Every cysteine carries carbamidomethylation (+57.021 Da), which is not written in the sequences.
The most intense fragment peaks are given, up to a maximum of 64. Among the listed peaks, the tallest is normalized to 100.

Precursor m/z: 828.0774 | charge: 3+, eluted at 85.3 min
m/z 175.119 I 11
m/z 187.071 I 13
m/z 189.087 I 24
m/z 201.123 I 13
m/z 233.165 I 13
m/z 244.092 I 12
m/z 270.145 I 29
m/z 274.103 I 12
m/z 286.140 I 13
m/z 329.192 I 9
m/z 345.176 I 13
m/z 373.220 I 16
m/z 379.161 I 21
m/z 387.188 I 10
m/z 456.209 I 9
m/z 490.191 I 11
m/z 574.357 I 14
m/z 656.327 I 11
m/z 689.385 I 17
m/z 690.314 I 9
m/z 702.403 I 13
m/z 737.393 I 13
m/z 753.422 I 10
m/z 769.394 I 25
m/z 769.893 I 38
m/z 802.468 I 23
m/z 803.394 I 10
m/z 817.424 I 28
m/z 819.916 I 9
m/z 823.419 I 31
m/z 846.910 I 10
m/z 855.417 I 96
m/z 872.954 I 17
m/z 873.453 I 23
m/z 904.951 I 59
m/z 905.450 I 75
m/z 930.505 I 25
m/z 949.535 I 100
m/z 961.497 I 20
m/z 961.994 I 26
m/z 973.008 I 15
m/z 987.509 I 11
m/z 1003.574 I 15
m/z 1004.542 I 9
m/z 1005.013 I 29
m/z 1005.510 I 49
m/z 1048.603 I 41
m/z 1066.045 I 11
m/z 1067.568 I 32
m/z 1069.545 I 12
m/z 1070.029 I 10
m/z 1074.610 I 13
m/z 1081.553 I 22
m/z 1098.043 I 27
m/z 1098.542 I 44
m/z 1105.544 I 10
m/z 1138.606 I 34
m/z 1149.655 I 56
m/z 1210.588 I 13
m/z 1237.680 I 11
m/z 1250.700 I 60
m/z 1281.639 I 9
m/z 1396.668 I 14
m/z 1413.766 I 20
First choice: TSVGESLVGDGNEVAHIDLIM(ox)GPR
Posterior probability: 0.99
Mods: oxidation on M21
Elemental formula: C104H172N30O38S
Monoisotopic mass: 2481.2170 Da
Explained intensity: 63%
Source protein: 5,6,7,8-tetrahydromethanopterin hydro-lyase (fae, A0A3G8M758)
Observed mass: 2481.210 Da
Peak assignments: y1+ (175.119), b2+ (189.087), b3-H2O+ (270.145), internal GES (274.103), internal VGE (286.140), y3+ (329.192), b4+ (345.176), internal GESL (387.188), b5-H2O+ (456.209), b7-H2O+ (656.327), y6+ (702.403), y14-CH4SO++ (737.393), y7-CH4SO+ (753.422), y14++ (769.394), y14++ M+1 (769.893), y7+ (817.424), y16-CH4SO++ (823.419), y16-NH3++ (846.910), y16++ (855.417), y17-CH4SO++ (872.954), y17-CH4SO++ M+1 (873.453), y17++ (904.951), y17++ M+1 (905.450), y8+ (930.505), y18++ (961.497), y18++ M+1 (961.994), y19-CH4SO++ (973.008), y9-CH4SO+ (1003.574), y19++ (1005.013), y19++ M+1 (1005.510), y21-CH4SO++ (1066.045), y9+ (1067.568), y20++ (1069.545), y10-CH4SO+ (1074.610), y21++ (1098.043), y21++ M+1 (1098.542), y10+ (1138.606), y11+ (1237.680)

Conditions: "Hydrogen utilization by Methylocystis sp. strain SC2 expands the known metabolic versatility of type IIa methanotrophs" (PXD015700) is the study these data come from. The biological material was derived from Methylocystis hydrogenophila. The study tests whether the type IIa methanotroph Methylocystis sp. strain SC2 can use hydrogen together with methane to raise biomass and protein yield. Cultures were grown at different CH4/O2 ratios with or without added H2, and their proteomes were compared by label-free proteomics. Sample conditions: strain: SC2; material: cells. Digestion of the proteins employed trypsin. Spectra from Q Exactive.